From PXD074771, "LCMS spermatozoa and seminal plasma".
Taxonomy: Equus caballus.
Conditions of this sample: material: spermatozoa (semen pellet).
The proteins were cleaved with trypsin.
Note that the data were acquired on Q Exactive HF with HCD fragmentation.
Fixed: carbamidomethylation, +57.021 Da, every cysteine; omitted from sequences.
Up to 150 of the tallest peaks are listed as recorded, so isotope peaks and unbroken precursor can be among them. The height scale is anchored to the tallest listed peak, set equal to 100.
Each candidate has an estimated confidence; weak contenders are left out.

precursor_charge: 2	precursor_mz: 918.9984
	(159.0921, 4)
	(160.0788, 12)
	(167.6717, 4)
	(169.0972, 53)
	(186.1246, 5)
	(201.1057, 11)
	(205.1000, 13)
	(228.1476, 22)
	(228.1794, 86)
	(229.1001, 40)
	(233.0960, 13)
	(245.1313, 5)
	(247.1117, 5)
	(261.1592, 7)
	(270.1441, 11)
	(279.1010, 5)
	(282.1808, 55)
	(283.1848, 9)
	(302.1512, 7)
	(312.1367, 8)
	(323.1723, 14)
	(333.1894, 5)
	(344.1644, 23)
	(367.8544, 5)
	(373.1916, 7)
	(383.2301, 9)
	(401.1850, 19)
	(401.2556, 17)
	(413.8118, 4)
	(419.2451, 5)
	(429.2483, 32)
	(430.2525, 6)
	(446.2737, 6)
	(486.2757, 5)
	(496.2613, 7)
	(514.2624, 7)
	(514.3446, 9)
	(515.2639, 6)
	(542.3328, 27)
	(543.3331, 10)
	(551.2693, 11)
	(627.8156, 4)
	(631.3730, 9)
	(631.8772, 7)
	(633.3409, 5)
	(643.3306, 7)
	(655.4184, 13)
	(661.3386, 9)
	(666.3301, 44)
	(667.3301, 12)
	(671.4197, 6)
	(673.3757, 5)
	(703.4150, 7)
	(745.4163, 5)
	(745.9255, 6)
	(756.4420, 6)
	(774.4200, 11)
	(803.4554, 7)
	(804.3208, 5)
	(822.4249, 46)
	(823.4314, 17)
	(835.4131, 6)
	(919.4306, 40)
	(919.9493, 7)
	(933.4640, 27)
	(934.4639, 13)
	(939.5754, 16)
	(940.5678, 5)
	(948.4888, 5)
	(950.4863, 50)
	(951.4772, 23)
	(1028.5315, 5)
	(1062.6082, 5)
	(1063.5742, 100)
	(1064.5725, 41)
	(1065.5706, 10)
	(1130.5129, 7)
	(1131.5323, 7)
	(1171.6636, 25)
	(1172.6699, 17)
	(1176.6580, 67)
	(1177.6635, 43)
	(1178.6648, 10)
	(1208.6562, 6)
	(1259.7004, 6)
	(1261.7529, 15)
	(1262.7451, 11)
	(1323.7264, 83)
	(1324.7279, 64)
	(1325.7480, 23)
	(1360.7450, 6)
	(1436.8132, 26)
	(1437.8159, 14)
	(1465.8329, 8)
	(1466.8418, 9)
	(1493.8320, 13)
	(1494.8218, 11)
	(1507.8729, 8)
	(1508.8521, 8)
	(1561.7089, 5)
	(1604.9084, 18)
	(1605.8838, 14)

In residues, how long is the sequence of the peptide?
17 residues in total.

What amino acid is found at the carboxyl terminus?
P = proline.

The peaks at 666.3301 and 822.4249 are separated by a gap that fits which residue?
They sit 156.0948 apart, and that matches arginine (R) (residue mass 156.1011).

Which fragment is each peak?
1063.57: y10, 1323.73: y12, 1176.66: y11, 1324.73: y12 13C, 282.18: internal PAL, 169.10: internal PA, 950.49: y9, 822.42: y8, 666.33: y7, 1177.66: y11 13C, 1064.57: y10 13C, 229.10: y2-H2O, 429.25: internal PALF, 542.33: internal PALFL, 933.46: y9-NH3, 1436.81: y13, 1171.66: b10, 1325.75: b12, 344.16: y3, 401.19: b4, 1604.91: y15, 1172.67: b10 13C, 823.43: y8 13C, 1437.82: y13 13C, 323.17: internal PGPA, 233.10: b2, 934.46: y9-NH3 13C, 205.10: a2, 655.42: internal PALFLL, 1493.83: b14, 667.33: y7 13C, 270.14: internal TPA, 551.27: internal PGPAPM, 774.42: b7, 1065.57: y10 13C2, 543.33: internal PALFL 13C, 1178.66: y11 13C2, 1466.84: a14 13C, 283.18: internal PAL 13C, 661.34: b6, 383.23: internal TPAL, 1465.83: a14, 312.14: b3-H2O, 643.33: b6-H2O, 302.15: a3, 261.16: internal LF, 373.19: a4, 496.26: b5-H2O, 430.25: internal PALF 13C, 247.11: y2, 633.34: a6

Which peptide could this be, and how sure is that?
MTPALFLLQRPGPAPMP
Chance of being right: 99%
Lower-ranked matches: n/a